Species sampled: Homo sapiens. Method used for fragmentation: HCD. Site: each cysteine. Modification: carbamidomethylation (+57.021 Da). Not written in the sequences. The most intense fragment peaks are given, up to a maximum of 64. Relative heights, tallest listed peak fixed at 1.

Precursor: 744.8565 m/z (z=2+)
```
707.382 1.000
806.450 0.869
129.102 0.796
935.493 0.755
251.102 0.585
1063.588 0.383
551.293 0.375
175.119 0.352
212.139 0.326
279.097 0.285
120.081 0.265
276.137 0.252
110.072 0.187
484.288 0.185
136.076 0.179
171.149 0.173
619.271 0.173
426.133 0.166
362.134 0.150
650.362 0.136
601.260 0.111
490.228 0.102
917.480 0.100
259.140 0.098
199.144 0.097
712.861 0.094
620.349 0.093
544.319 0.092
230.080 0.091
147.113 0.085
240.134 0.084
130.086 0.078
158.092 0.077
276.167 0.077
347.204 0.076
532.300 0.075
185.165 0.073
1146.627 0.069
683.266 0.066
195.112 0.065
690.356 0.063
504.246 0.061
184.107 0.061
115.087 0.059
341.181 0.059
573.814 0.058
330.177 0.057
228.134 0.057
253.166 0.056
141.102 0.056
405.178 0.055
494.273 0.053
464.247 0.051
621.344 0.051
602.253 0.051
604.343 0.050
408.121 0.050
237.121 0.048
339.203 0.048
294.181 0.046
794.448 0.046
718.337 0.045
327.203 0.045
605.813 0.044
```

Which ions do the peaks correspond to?
175.119 y1, 276.167 y2, 347.204 y3, 494.273 y4, 551.293 y5, 650.362 y6, 707.382 y7, 806.450 y8, 935.493 y9, 1063.588 y10, 532.300 y10++, 605.813 y11++, 279.097 b2, 426.133 b3, 683.266 b5, 158.092 y1-NH3, 259.140 y2-NH3, 330.177 y3-NH3, 690.356 y7-NH3, 917.480 y9-H2O, 1146.627 y11-CH4SO, 573.814 y11-CH4SO++, 362.134 b3-CH4SO, 408.121 b3-H2O, 490.228 b4-CH4SO, 619.271 b5-CH4SO, 718.337 b6-CH4SO, 251.102 a2, 712.861 p-CH4SO++, 276.137 internal M(ox)K, 405.178 internal M(ox)KE, 504.246 internal M(ox)KEV, 120.081 imm. F, 136.076 imm. Y

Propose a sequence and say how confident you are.
DYM(ox)KEVGVGFATR
Conf.: probable
Close rivals: none found

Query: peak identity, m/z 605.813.
The peak at m/z 605.813 comes from y11++, that is, the last 11 residues (MKEVGVGFATR), charge 2+.

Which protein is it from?
Fatty acid-binding protein, adipocyte (FABP4, P15090), residues 19 to 31.